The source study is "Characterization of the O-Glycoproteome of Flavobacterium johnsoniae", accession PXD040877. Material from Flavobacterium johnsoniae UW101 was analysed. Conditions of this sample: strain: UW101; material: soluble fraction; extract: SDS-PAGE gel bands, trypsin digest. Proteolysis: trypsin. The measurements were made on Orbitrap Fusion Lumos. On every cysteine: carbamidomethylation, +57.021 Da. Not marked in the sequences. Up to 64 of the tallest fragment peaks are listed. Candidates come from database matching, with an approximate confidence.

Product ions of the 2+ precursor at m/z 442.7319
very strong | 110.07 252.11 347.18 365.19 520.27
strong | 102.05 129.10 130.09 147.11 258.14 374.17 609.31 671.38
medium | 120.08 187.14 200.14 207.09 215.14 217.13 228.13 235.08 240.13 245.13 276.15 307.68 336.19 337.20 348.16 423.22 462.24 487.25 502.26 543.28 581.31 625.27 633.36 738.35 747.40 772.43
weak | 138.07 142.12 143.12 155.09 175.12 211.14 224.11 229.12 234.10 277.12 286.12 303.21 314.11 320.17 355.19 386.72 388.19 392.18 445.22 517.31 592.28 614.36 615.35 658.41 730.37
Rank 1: HNIPFEK (prob. 0.99)
Protein's organism: Flavobacterium johnsoniae
Interpreted peaks:
102.05	immonium E
110.07	immonium H
120.08	immonium F
129.10	y_1-H2O
130.09	y_1-NH3
147.11	y_1
200.14	internal-NI-CO
211.14	internal-IP
217.13	internal-PF-CO
224.11	a_2
228.13	internal-NI
234.10	b_2-H2O
235.08	b_2-NH3
245.13	internal-PF
252.11	b_2
258.14	y_2-H2O
276.15	y_2
277.12	internal-FE
337.20	a_3
347.18	b_3-H2O
348.16	b_3-NH3
365.19	b_3
374.17	internal-PFE
423.22	y_3
445.22	b_4-NH3
462.24	b_4
487.25	internal-IPFE
502.26	y_4-H2O
520.27	y_4
581.31	a_5
592.28	b_5-NH3
609.31	b_5
615.35	y_5-H2O
633.36	y_5
730.37	y_6-NH3
738.35	b_6
747.40	y_6